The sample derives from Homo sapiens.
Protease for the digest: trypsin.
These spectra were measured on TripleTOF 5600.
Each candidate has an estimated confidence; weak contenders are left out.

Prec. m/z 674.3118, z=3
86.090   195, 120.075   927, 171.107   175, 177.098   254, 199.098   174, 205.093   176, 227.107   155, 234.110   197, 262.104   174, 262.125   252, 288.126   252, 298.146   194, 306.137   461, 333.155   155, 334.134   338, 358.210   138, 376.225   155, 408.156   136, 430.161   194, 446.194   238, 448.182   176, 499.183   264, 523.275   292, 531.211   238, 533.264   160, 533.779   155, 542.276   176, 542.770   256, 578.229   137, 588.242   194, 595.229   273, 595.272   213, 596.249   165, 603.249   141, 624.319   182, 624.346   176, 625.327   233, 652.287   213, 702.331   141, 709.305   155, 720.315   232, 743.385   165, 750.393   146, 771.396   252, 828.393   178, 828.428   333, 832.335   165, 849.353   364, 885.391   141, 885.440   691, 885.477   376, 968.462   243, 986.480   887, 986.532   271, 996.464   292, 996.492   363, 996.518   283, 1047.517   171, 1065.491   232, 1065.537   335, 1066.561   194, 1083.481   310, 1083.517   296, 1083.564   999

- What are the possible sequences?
  (+42.01)-SGFNFGGTGAPTGGFTFGTAK (confidence 0.99)

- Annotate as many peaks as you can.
  334.134: b3
358.210: y4-H2O
376.225: y4
448.182: b4
533.264: y11-H2O++
542.276: y11++
578.229: b5-NH3
624.346: y6
709.305: b7
771.396: y7
828.428: y8
849.353: b9-H2O
885.440: y9
986.480: y10
1065.537: y11-H2O
1083.564: y11

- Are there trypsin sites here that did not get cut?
  The peptide contains none.